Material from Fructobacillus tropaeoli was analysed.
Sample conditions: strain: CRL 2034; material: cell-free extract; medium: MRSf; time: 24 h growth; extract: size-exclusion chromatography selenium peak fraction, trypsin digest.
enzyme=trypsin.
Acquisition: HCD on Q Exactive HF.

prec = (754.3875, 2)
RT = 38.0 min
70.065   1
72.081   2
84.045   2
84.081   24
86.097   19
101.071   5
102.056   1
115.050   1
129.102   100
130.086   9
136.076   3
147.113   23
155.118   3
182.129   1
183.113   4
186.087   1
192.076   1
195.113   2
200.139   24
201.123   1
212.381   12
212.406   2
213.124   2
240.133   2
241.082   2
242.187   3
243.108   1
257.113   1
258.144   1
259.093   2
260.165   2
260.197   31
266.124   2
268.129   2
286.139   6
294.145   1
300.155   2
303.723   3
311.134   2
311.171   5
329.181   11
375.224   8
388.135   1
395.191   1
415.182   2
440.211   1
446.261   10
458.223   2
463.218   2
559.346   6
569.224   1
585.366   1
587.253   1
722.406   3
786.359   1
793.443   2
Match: AKEEEQAYLADLK
Posterior probability: 0.99
Modified residues: none | Chemical formula: C66H106N16O24 | Theoretical neutral mass: 1506.7566 Da | Error: +2.6 ppm | Cleavages seen: 10 of 12 | Protein match: Acetylornithine deacetylase/Succinyl-diaminopimelate desuccinylase or related deacylase (ArgE) (FTRO_0013150, A0A3F3H6M6) | Residues: 8-20 | Species: Fructobacillus tropaeoli | Observed mass: 1506.760 Da | Order not shown by the fragments: A1-K2, E5-Q6
Explained peaks:
m/z 129.102: y_1-H2O
m/z 260.197: y_2
m/z 200.139: b_2
m/z 84.081: immonium K-NH3
m/z 147.113: y_1
m/z 86.097: immonium L/I
m/z 329.181: b_3
m/z 446.261: y_4
m/z 130.086: y_1-NH3
m/z 375.224: y_3
m/z 559.346: y_5
m/z 101.071: immonium Q
m/z 311.171: b_3-H2O
m/z 183.113: b_2-NH3
m/z 242.187: y_2-H2O
m/z 136.076: immonium Y
m/z 722.406: y_6
m/z 793.443: y_7
m/z 240.133: int(KE-H2O)
m/z 300.155: int(LAD)
m/z 458.223: b_4
m/z 259.093: int(EE)
m/z 84.045: immonium E-H2O
m/z 241.082: int(EE-H2O)
m/z 463.218: int(YLAD)
m/z 102.056: immonium E
m/z 388.135: int(EEE)
m/z 258.144: int(KE)
m/z 786.359: b_7
m/z 440.211: b_4-H2O
m/z 182.129: b_2-H2O